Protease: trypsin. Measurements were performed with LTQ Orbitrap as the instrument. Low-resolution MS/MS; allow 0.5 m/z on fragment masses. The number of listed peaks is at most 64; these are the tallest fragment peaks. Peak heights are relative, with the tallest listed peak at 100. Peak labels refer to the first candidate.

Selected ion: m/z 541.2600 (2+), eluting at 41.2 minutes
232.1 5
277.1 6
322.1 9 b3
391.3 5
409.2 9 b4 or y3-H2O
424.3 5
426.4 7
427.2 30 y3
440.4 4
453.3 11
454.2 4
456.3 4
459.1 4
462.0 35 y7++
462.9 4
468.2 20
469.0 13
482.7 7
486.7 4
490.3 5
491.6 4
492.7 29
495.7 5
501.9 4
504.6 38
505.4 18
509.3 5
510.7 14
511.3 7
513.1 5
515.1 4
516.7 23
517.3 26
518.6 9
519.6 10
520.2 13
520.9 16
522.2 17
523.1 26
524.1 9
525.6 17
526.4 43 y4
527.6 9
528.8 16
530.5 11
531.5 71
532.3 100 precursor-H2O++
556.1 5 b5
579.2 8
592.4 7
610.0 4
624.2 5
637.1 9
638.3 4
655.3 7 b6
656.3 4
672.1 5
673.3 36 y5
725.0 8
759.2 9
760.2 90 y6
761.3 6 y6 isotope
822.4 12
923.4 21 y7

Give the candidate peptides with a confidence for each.
TGYSFVNC[Carbamidomethyl]K[Label:13C(6)]
Chance of being right: 99%

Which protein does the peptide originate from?
Elongation factor Ts, mitochondrial (Tsfm, Q9CZR8), residues 56 to 64.

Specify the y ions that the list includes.
y3, y4, y5, y6 and y7.

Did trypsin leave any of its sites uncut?
Missed cleavages: none.